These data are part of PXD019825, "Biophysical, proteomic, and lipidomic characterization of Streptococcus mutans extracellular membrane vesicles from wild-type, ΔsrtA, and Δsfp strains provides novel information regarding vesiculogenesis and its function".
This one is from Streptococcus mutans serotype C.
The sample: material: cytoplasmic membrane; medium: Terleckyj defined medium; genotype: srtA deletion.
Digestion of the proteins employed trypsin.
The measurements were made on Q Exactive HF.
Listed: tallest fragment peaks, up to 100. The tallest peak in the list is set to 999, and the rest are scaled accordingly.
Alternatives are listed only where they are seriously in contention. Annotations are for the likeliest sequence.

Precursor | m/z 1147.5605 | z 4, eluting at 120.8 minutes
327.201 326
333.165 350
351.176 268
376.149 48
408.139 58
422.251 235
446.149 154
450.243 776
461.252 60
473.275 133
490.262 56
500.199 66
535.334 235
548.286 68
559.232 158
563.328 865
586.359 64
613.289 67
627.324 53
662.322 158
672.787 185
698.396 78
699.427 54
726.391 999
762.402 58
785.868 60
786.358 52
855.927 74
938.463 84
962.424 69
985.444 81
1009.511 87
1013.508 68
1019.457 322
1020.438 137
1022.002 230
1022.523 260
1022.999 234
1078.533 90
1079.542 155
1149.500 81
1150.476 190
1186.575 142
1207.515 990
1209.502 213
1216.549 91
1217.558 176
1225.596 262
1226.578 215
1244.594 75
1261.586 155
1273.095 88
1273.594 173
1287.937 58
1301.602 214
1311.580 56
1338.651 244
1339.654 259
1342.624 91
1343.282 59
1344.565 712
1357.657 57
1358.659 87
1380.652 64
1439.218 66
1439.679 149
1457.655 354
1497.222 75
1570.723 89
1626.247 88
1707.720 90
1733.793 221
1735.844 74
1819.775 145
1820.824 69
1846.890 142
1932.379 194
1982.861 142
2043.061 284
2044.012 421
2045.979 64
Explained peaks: y3 +WQK = 461.252, y4 +S = 548.286, y5 +N = 662.322, y8 +GNE = 962.424, y9 +G = 1019.457, y10 +M = 1150.476, y11 +G = 1207.515, y12 +H = 1344.565, y12 2+ = 672.787, y13 +L = 1457.655, y14 +L = 1570.723, y14 2+ = 785.868, y15 +Y = 1733.793, y16 +L = 1846.890, y18 2+ +PV = 1022.002, y19 2+ +I = 1078.533, y21 2+ +TD = 1186.575, y24 2+ +IND = 1357.657, y25 2+ +Y = 1439.218, y34 3+ = 1287.937, b3 +HVN = 351.176, b4 +V = 450.243, b5 +I = 563.328, b6 +Y = 726.391, b8 +PD = 938.463, b9 +A = 1009.511, b11 +SE = 1225.596, b11 2+ = 613.289, b12 +I = 1338.651, b15 2+ +KED = 855.927, b21 2+ = 1216.549, b22 2+ +I = 1273.095, y18-NH3 2+ = 1013.508, b3-H2O = 333.165, a4 = 422.251, a5 = 535.334, a6 = 698.396, internal-NVI = 327.201, internal-YPD = 376.149, internal-EDY = 408.139, internal-NDTD = 446.149, internal-VIYP = 473.275, internal-NVIY = 490.262, internal-PDASE = 500.199, internal-PVLYL = 586.359, b22 2+ iso1 = 1273.594, b12 iso1 = 1339.654
Candidate sequences:
1. HVNVIYPDASEIKEDYINDTDIPVLYLLHGMGGNENSWQK, 0.99
Bonds covered: 25 of 39
Measured neutral mass: 4586.213 Da